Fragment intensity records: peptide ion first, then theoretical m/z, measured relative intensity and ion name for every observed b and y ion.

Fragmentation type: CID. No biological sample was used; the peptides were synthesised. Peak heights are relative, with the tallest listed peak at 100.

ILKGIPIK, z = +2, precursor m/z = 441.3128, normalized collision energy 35
- 655.450 (100) (y6)
- 527.355 (54) (y5)
- 328.229 (53) (y6^2)
- 384.771 (38) (y7^2)
- 357.250 (26) (y3)
- 735.513 (23) (b7)
- 227.175 (17) (b2)
- 525.376 (16) (b5)
- 768.534 (11) (y7)
- 147.113 (9) (y1)
- 412.292 (6) (b4)
- 311.718 (3) (b6^2)
- 470.334 (3) (y4)
- 622.429 (3) (b6)
- 355.270 (2) (b3)
- 260.197 (1) (y2)

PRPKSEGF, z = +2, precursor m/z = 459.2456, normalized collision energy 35
- 254.161 (100) (b2)
- 664.330 (82) (y6)
- 348.195 (51) (b6^2)
- 479.309 (42) (b4)
- 223.108 (33) (y2)
- 376.706 (31) (b7^2)
- 695.383 (31) (b6)
- 166.086 (19) (y1)
- 410.719 (11) (y7^2)
- 439.182 (9) (y4)
- 752.405 (9) (b7)
- 566.341 (8) (b5)
- 567.277 (6) (y5)
- 284.142 (5) (y5^2)
- 351.214 (5) (b3)
- 820.431 (3) (y7)
- 352.150 (2) (y3)

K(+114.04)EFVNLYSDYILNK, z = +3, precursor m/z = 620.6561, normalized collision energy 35
- 852.446 (100) (y7)
- 504.761 (65) (b7^2)
- 845.452 (58) (b6)
- 508.258 (42) (y8^2)
- 743.864 (37) (b11^2)
- 423.229 (34) (b6^2)
- 732.367 (27) (b5)
- 548.277 (26) (b8^2)
- 765.414 (25) (y6)
- 800.406 (24) (b12^2)
- 1015.509 (23) (y8)
- 374.240 (22) (y3)
- 857.428 (22) (b13^2)
- 605.791 (21) (b9^2)
- 487.324 (19) (y4)
- 687.322 (18) (b10^2)
- 261.156 (15) (y2)
- 650.387 (15) (y5)
- 426.727 (14) (y7^2)
- 564.800 (10) (y9^2)
- 744.890 (10) (y12^2)
- 1008.515 (8) (b7)
- 366.687 (4) (b5^2)
- 244.166 (3) (y4^2)
- 372.188 (3) (b2)
- 519.256 (3) (b3)
- 809.412 (3) (y13^2)
- 1095.547 (1) (b8)

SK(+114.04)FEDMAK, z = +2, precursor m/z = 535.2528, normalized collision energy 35
- 740.328 (100) (y6)
- 330.177 (18) (b2)
- 852.356 (18) (b6)
- 426.681 (17) (b6^2)
- 349.190 (15) (y3)
- 593.260 (15) (y5)
- 491.737 (12) (y7^2)
- 464.217 (11) (y4)
- 477.246 (9) (b3)
- 721.315 (9) (b5)
- 923.393 (7) (b7)
- 218.150 (3) (y2)
- 606.288 (3) (b4)

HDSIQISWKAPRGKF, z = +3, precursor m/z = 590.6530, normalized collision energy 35
- 816.946 (100) (y14^2)
- 759.433 (81) (y13^2)
- 675.394 (75) (y6)
- 803.489 (56) (y7)
- 604.357 (40) (y5)
- 581.268 (33) (b5)
- 802.936 (29) (b14^2)
- 694.352 (21) (b6)
- 253.093 (19) (b2)
- 781.384 (19) (b7)
- 507.304 (17) (y4)
- 495.288 (15) (y8^2)
- 967.463 (12) (b8)
- 989.568 (12) (y8)
- 402.248 (10) (y7^2)
- 538.804 (10) (y9^2)
- 1076.600 (10) (y9)
- 391.196 (8) (b7^2)
- 453.209 (8) (b4)
- 659.375 (8) (y11^2)
- 710.378 (8) (b12^2)
- 715.917 (8) (y12^2)
- 738.889 (8) (b13^2)
- 291.138 (6) (b5^2)
- 632.328 (6) (b11^2)
- 294.181 (4) (y2)
- 338.200 (4) (y6^2)
- 484.235 (4) (b8^2)
- 548.283 (4) (b9^2)
- 583.801 (4) (b10^2)
- 254.156 (2) (y4^2)
- 340.125 (2) (b3)
- 347.680 (2) (b6^2)
- 351.203 (2) (y3)
- 595.346 (2) (y10^2)
- 1095.558 (2) (b9)

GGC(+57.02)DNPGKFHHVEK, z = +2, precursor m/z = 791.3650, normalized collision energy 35
- 718.312 (100) (b13^2)
- 1078.579 (91) (y9)
- 596.815 (85) (y10^2)
- 1070.447 (62) (b10)
- 653.791 (57) (b12^2)
- 1207.506 (43) (b11)
- 512.283 (41) (y4)
- 649.342 (38) (y5)
- 1306.575 (38) (b12)
- 933.388 (32) (b9)
- 1307.649 (24) (y11)
- 375.224 (21) (y3)
- 604.257 (21) (b11^2)
- 734.344 (17) (y12^2)
- 539.793 (16) (y9^2)
- 276.155 (15) (y2)
- 504.151 (11) (b5)
- 981.526 (11) (y8)
- 1192.622 (11) (y10)
- 924.505 (10) (y7)
- 796.410 (9) (y6)
- 390.108 (8) (b4)
- 275.081 (7) (b3)
- 658.225 (7) (b7)
- 601.203 (6) (b6)
- 491.267 (3) (y8^2)
- 762.854 (3) (y13^2)
- 467.198 (2) (b9^2)

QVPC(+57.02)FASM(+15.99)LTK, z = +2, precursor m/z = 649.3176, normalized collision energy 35
- 535.754 (100) (y9^2)
- 1070.501 (31) (y9)
- 228.134 (4) (b2)
- 595.312 (4) (y5)
- 632.286 (3) (b5)
- 666.349 (3) (y6)
- 813.417 (3) (y7)
- 585.288 (2) (y10^2)
- 973.448 (1) (y8)
- 1151.522 (1) (b10)